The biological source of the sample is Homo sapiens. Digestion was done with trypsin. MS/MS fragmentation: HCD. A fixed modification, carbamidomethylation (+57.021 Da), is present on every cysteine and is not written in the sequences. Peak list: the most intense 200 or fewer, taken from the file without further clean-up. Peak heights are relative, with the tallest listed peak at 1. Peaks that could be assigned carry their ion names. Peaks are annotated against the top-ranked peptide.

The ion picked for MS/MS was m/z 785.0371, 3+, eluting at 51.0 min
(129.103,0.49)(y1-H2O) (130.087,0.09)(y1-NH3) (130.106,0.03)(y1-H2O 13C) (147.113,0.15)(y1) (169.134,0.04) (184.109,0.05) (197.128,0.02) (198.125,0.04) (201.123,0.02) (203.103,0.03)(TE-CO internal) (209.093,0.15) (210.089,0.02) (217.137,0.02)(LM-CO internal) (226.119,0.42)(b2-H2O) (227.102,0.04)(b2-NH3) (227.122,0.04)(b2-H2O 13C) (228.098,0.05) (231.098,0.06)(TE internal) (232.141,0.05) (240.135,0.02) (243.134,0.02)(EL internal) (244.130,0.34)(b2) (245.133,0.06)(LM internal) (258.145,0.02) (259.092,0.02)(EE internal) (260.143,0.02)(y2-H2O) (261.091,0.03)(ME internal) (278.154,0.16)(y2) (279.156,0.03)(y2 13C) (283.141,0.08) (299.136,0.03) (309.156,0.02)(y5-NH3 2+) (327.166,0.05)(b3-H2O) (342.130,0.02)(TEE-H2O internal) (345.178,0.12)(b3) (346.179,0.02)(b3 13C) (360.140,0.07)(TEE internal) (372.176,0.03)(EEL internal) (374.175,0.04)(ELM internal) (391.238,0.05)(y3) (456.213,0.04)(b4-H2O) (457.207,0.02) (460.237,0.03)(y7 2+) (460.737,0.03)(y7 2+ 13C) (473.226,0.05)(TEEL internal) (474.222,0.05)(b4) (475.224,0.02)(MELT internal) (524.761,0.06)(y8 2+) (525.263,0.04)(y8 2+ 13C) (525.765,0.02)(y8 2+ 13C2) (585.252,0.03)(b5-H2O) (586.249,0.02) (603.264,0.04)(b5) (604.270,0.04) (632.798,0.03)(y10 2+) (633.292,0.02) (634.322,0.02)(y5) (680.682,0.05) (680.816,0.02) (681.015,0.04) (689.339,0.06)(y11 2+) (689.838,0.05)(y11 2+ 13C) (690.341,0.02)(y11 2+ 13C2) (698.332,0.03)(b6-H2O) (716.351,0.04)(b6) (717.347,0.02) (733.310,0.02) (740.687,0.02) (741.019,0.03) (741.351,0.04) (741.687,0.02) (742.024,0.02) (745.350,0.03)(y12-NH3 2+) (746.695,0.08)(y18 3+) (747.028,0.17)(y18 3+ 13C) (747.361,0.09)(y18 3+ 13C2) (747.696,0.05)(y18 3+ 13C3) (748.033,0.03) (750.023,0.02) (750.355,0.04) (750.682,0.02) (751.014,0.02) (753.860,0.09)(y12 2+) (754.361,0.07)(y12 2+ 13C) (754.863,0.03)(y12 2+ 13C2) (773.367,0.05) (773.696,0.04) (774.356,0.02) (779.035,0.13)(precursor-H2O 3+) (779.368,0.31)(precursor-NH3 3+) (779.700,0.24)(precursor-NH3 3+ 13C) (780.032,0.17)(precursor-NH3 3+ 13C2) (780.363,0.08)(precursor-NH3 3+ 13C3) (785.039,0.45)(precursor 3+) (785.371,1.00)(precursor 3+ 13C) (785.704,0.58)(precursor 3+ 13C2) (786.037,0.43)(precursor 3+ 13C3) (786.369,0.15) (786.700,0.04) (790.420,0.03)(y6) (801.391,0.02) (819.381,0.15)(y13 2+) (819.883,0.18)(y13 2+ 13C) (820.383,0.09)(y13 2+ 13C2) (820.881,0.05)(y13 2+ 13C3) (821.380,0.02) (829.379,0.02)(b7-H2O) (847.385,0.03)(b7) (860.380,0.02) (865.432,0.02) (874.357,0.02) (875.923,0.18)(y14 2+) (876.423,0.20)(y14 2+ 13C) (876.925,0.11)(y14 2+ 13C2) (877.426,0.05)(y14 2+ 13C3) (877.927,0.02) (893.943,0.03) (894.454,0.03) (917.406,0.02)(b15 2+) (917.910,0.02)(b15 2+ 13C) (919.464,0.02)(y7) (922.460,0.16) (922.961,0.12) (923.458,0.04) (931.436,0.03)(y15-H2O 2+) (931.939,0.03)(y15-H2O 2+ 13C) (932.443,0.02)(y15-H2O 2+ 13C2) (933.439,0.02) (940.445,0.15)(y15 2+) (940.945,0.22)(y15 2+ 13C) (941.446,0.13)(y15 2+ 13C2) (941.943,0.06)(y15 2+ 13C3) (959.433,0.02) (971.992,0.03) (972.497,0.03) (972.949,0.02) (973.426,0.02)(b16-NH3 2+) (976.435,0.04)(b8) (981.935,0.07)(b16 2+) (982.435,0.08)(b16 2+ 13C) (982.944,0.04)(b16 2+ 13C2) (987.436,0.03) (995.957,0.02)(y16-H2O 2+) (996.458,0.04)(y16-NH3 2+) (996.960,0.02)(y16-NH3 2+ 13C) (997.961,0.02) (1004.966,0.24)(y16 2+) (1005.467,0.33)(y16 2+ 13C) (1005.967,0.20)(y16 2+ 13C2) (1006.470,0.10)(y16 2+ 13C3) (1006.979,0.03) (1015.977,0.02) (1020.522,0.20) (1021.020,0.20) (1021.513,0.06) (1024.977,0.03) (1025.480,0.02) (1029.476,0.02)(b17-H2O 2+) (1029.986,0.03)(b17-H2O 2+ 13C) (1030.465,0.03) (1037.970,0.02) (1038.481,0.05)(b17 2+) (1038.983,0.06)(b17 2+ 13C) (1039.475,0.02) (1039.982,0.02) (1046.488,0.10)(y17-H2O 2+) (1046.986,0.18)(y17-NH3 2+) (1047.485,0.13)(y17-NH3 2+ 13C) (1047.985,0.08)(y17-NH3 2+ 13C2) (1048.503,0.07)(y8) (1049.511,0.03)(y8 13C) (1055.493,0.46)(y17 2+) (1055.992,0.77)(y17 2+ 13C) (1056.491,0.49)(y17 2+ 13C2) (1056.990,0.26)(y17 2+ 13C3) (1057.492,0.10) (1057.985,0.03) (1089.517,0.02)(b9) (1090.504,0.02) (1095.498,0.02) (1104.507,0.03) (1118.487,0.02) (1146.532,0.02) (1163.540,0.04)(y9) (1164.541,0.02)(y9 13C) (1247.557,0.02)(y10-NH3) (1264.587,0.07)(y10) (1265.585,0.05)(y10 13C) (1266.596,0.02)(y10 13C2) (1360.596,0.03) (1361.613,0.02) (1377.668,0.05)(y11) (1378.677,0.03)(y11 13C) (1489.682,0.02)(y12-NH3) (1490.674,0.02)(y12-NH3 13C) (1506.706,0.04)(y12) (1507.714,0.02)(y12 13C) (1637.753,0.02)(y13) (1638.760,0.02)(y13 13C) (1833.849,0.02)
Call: DKTEELMELTDEQ[Deamidated]RNELMK (secure, 98%)
Calculated mass: 2352.0825 Da; Precursor error: +3.0 ppm; Matched intensity: 82%; Backbone bonds with an ion: 18 of 18; Protein: Ubiquitin carboxyl-terminal hydrolase 47 (USP47, Q96K76); Residues: 1319-1337; Protein's organism: Homo sapiens